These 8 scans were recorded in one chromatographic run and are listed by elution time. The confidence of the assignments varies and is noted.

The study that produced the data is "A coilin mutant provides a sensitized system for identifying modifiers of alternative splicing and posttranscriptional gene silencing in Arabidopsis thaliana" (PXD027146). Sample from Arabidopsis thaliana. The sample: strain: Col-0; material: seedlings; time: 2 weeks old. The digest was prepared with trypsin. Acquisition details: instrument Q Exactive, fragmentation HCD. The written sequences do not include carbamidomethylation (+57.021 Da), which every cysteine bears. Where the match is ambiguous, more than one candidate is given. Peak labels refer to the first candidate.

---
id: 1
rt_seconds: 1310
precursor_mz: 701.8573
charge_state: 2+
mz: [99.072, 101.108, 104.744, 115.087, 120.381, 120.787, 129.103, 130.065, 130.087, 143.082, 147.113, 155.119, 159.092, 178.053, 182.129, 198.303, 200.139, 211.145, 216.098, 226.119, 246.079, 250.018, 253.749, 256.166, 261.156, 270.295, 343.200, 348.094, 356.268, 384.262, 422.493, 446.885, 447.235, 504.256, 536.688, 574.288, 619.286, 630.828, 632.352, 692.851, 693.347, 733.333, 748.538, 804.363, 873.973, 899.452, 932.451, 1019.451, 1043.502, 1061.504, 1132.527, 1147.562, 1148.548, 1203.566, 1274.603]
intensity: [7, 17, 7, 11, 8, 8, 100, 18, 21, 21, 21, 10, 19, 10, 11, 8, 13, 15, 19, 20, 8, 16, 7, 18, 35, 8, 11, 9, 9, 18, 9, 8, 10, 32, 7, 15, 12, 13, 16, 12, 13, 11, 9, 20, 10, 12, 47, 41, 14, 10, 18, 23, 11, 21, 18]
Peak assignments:
101.108 a(1)
115.087 int. AA-CO
129.103 y(1)-H2O
130.087 y(1)-NH3
143.082 int. AA
147.113 y(1)
159.092 imm. W
182.129 b(2)-H2O
200.139 b(2)
216.098 int. SQ
256.166 int. AAL
261.156 y(2)
343.200 int. AALS
356.268 a(4)
384.262 b(4)
447.235 y(3)
504.256 y(4)
619.286 y(5)
692.851 precursor-H2O(2+)
693.347 precursor-NH3(2+)
733.333 y(6)
804.363 y(7)
899.452 b(9)
1019.451 y(9)
1132.527 y(10)
1203.566 y(11)
1274.603 y(12)
Call: KAALSQANN(deam)GWNK 99%

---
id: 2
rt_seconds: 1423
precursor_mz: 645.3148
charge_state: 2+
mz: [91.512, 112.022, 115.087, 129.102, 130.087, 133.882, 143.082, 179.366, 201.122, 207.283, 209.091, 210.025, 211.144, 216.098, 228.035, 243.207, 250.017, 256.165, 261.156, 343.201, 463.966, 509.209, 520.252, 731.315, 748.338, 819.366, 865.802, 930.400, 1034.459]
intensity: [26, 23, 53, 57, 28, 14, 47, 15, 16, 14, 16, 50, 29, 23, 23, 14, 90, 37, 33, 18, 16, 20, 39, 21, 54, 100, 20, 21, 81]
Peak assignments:
115.087 a(2)
129.102 y(1)-H2O
130.087 y(1)-NH3
143.082 b(2)
201.122 int. LS
216.098 int. SQ
256.165 b(3)
261.156 y(2)
343.201 b(4)
520.252 y(4)
731.315 y(6)-NH3
748.338 y(6)
930.400 y(8)-NH3
1034.459 y(9)
Call: AALSQANNGW(ox)NK 75%; or another sequence or form 25%

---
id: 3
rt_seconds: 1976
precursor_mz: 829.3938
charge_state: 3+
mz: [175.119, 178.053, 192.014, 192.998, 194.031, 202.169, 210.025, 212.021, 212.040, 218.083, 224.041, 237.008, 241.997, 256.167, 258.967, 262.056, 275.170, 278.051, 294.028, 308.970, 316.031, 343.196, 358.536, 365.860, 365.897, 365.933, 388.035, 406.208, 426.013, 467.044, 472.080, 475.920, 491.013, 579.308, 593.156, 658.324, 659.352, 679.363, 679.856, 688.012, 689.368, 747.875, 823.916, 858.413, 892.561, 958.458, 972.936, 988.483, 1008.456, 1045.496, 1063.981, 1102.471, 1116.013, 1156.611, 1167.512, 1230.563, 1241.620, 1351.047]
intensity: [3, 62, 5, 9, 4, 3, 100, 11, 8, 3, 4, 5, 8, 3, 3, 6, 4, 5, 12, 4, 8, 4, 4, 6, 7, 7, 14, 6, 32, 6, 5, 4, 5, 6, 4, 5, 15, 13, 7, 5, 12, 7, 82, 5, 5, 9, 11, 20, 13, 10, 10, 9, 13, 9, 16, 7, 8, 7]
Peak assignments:
256.167 b(3)
343.196 b(4)
858.413 y(16)(2+)
972.936 y(18)(2+)
1008.456 y(19)(2+)
1045.496 b(21)(2+)
1063.981 y(20)-NH3(2+)
1102.471 y(11)
1116.013 y(21)(2+)
1230.563 y(12)
Call: AALSQANN(deam)GWNKKGSSSGGSWSYK 75%; or AALSQAN(deam)NGWNKKGSSSGGSWSYK 10%; or another sequence or form 15%
Too few site-determining ions to place the modification firmly.

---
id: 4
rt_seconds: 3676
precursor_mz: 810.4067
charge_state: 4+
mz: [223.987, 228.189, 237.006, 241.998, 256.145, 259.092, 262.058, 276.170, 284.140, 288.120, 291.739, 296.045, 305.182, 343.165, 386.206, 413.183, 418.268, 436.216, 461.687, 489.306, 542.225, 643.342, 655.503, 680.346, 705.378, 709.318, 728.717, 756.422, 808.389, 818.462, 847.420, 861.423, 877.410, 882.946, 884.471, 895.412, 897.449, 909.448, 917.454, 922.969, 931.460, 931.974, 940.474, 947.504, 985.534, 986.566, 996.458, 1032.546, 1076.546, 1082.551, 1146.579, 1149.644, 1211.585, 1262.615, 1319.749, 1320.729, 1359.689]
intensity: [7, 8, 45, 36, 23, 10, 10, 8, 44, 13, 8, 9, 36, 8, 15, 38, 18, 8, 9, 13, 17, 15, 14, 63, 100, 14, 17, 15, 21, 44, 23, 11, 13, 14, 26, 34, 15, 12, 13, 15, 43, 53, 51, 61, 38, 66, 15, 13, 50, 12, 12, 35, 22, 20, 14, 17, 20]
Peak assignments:
256.145 int. PW-CO
259.092 int. EE
284.140 int. PW
288.120 int. SEA
305.182 y(3)
386.206 b(4)
413.183 int. PWE
418.268 y(4)
489.306 y(5)
542.225 int. PWEE
643.342 b(6)
680.346 y(12)(2+)
705.378 y(7)
756.422 b(7)
818.462 y(8)
847.420 b(16)(2+)
884.471 b(8)
917.454 b(25)(3+)
931.460 b(18)-H2O(2+)
931.974 b(18)-NH3(2+)
940.474 b(18)(2+)
947.504 y(9)
985.534 b(9)
1076.546 y(10)
1146.579 b(21)(2+)
1262.615 y(11)
1359.689 y(12)
Call: LSANKELQTPAKEN(-nh3)GEVSPWEELSEALSAK 65%; or another sequence or form 35%

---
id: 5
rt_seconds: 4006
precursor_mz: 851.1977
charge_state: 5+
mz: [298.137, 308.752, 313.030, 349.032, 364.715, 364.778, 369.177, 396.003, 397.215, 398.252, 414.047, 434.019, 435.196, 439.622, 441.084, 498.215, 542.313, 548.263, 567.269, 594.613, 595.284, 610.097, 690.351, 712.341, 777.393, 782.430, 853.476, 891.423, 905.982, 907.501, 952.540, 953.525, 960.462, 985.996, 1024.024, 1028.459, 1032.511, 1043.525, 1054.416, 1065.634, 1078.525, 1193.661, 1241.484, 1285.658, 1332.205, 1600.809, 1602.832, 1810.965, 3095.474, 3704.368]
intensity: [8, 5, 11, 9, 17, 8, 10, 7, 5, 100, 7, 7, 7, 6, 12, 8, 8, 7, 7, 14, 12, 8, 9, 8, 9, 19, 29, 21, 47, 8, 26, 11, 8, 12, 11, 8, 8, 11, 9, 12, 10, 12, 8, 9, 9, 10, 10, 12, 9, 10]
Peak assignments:
298.137 int. PAE
369.177 int. PAEA
498.215 int. PAEAE
782.430 y(7)
853.476 y(8)
905.982 y(16)(2+)
952.540 y(9)
985.996 y(17)(2+)
1054.416 b(9)
1065.634 y(10)
1078.525 y(19)(2+)
1285.658 y(23)(2+)
1600.809 y(14)
1810.965 y(16)
Call: YAQDFNEDATTQPAEAETLANCPIDYEQLVAYTGSVKK picked at isotope +1 50%; or YAQDFNEDATTQ(deam)PAEAETLANCPIDYEQLVAYTGSVKK 15%; or YAQDFNEDATTQPAEAETLAN(deam)CPIDYEQLVAYTGSVKK 10%; or YAQDFN(deam)EDATTQPAEAETLANCPIDYEQLVAYTGSVKK 10%; or another sequence or form 15%
Either deamidation, or the instrument picked a heavier isotope.

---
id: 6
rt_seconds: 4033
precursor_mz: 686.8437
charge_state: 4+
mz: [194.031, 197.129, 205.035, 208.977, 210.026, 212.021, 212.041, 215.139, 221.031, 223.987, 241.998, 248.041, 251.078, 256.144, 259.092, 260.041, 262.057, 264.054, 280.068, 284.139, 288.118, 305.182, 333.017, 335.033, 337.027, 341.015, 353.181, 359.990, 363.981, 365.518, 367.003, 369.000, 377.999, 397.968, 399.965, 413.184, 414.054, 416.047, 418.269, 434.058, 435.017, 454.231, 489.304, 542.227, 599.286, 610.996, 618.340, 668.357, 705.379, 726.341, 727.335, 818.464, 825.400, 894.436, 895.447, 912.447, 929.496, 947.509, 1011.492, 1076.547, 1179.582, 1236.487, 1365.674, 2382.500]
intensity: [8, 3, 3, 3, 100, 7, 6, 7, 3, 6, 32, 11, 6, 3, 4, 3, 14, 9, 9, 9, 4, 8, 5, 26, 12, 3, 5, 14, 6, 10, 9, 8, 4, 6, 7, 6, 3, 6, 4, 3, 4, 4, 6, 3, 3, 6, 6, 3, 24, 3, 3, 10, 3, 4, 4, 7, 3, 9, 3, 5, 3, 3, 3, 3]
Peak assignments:
215.139 a(2)
288.118 int. SEA
305.182 y(3)
353.181 b(3)-H2O
413.184 int. PWE
418.269 y(4)
454.231 b(4)-H2O
489.304 y(5)
542.227 int. PWEE
599.286 b(11)(2+)
618.340 y(6)
705.379 y(7)
818.464 y(8)
825.400 b(15)-NH3(2+)
929.496 y(9)-H2O
947.509 y(9)
1076.547 y(10)
1179.582 b(11)-H2O
1365.674 b(13)-H2O
Call: ELQTPAKENGEVSPWEELSEALSAK picked at isotope +2 90%

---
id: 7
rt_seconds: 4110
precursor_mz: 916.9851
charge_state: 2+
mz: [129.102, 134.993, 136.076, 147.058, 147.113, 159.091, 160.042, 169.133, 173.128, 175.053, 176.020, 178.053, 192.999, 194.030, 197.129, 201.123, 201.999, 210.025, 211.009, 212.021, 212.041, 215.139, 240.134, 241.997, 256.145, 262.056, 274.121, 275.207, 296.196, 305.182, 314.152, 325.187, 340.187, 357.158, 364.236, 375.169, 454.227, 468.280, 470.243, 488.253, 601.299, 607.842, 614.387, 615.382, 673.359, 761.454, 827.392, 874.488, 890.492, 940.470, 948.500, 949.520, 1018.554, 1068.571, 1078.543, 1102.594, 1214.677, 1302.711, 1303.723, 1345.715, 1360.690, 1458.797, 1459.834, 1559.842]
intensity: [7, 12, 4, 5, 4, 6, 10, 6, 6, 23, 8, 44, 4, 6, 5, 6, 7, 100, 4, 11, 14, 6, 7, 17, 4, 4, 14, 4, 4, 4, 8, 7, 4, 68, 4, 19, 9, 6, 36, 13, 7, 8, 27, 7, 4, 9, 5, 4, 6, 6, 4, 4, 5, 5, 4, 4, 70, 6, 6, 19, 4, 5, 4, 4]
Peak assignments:
129.102 y(1)-H2O
147.058 a(1)
147.113 y(1)
169.133 int. PV-CO
173.128 int. VT-CO
175.053 b(1)
197.129 int. PV
201.123 int. VT
215.139 int. TL
274.121 b(2)
275.207 y(2)
325.187 int. PVQ
340.187 int. PIE
357.158 b(3)-H2O
375.169 b(3)
454.227 int. PVQE
468.280 int. PIEK
470.243 b(4)-H2O
488.253 b(4)
601.299 int. PVQEF
607.842 y(10)(2+)
614.387 y(5)
673.359 y(11)(2+)
761.454 y(6)
890.492 y(7)
1018.554 y(8)
1214.677 y(10)
1345.715 y(11)
1458.797 y(12)
1559.842 y(13)
Call: (carb)-MVTLMPVQEFPIEKK 85%; or another sequence or form 15%

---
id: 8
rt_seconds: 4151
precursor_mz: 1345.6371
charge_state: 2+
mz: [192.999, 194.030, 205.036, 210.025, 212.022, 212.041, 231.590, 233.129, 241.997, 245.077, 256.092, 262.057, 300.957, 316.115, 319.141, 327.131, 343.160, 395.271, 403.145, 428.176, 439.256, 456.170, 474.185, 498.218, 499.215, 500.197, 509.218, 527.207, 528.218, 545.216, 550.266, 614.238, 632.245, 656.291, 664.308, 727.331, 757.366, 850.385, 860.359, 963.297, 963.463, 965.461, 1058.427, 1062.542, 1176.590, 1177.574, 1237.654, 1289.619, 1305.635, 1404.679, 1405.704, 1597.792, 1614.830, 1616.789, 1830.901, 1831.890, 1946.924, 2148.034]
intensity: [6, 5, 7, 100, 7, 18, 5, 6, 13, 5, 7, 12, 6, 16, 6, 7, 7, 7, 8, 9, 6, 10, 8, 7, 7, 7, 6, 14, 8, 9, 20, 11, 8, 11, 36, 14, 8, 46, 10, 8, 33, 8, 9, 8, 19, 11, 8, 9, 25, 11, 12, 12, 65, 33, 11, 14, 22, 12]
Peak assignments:
245.077 int. DE
316.115 int. DEA
327.131 b(4)-H2O
343.160 int. VEN
403.145 int. GTDE
439.256 int. EPLV
456.170 b(5)-H2O
474.185 b(5)
527.207 b(6)-H2O
545.216 b(6)
550.266 y(5)
614.238 b(7)-H2O
632.245 b(7)
664.308 y(6)
727.331 b(8)-H2O
850.385 y(7)
860.359 b(9)
963.463 y(8)
1058.427 b(11)-H2O
1062.542 y(9)
1176.590 y(10)
1305.635 y(11)
1404.679 y(12)
1597.792 y(14)-NH3
1614.830 y(14)
1830.901 y(16)
1831.890 y(16) 13C
Call: AGTDEASLDSEPLVENVLWNGNMTK 99%